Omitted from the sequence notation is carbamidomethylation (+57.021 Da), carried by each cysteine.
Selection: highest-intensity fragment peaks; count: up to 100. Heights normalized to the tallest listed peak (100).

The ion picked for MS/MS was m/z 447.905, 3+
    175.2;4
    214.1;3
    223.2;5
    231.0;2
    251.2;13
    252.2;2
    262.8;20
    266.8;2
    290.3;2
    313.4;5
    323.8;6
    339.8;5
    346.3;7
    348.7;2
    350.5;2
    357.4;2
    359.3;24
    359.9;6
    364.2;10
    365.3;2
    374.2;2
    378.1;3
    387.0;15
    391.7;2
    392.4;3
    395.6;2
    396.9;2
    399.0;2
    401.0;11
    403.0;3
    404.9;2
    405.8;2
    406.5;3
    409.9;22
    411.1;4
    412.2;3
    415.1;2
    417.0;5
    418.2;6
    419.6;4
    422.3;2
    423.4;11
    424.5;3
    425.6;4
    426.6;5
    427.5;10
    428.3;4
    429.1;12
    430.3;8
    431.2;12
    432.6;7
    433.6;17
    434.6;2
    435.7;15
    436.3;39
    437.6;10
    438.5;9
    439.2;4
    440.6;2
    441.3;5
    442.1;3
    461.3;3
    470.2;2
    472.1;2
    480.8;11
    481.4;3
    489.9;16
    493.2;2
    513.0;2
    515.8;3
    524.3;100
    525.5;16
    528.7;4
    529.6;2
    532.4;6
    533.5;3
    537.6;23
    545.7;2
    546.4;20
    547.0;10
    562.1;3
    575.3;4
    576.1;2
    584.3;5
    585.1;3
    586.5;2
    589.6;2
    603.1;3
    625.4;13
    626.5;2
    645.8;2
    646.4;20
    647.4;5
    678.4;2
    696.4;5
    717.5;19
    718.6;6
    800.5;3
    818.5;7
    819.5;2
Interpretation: HLLPANATPHDR (firm)
Modified residues: none; Chemical formula: C58H92N20O17; Explained intensity: 47%; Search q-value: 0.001; Order not fixed by the main ion series: H1-L2, P9-D11
What each peak is:
- y4, 524.3
- b7^2, 359.3
- b8^2, 409.9
- y4^2, 262.8
- b6, 646.4
- y10^2, 546.4
- b7, 717.5
- y9^2, 489.9
- y4 M+1, 525.5
- y5, 625.4
- b2, 251.2
- y9-18^2, 480.8
- b3, 364.2
- b8, 818.5
- b7 M+1, 718.6
- b5, 532.4
- a2, 223.2
- y6, 696.4
- b6 M+1, 647.4
- y1, 175.2
- b4, 461.3
- b8 M+1, 819.5
- y5 M+1, 626.5
- b3 M+1, 365.3

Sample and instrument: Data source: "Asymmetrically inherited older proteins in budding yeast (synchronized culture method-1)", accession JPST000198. Sample origin: Saccharomyces cerevisiae. Conditions of this sample: material: mother cells; treatment: alpha-factor synchronization; time: one cell cycle after G1 release; fraction: fraction 15. Protease for the digest: trypsin. Spectrometer: LTQ Orbitrap. Low-resolution MS/MS; allow 0.5 m/z on fragment masses.